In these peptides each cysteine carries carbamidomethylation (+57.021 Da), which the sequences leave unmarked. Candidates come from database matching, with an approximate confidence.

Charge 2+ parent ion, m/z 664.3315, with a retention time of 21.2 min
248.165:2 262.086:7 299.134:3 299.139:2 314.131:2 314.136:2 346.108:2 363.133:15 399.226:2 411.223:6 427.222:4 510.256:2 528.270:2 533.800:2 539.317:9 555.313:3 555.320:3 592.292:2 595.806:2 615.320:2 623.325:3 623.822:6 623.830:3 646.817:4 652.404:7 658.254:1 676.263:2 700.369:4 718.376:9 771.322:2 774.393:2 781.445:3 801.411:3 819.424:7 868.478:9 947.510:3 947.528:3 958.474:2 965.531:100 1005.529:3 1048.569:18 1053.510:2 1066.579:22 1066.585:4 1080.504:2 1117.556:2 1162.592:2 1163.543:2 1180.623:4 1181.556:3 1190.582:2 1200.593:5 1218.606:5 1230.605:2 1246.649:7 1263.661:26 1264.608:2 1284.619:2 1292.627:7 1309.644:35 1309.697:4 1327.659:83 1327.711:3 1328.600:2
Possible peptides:
1. M[+15.9949]NTPSELKYTK | confident
Elemental formula: C57H94N14O20S
Theoretical neutral mass: 1326.6490 Da
Share of listed intensity explained: 66%
Bonds covered: 10 of 10
Protein: Glycine cleavage system H protein (gcvH, A0A3M7TC47)
Residues: 1-11
Species: Chryseobacterium nematophagum
Ions assigned: 248.165 y2, 262.086 b2, 299.134 b3-64, 314.136 int(PSE), 346.108 b3-17, 363.133 b3, 411.223 y3, 427.222 int(PSEL), 533.800 y9^2, 539.317 y4, 555.313 int(PSELK), 652.404 y5, 658.254 b6-18, 676.263 b6, 718.376 int(PSELKY), 781.445 y6, 868.478 y7, 947.528 y8-18, 965.531 y8, 1048.569 y9-18, 1066.579 y9, 1080.504 b9, 1117.556 b10-64, 1163.543 b10-18, 1180.623 y10, 1181.556 b10, 1327.659 p

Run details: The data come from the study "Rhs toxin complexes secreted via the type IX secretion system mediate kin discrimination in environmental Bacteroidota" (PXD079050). Derived from Chryseobacterium nematophagum. The proteins had been digested by trypsin. Run on timsTOF HT.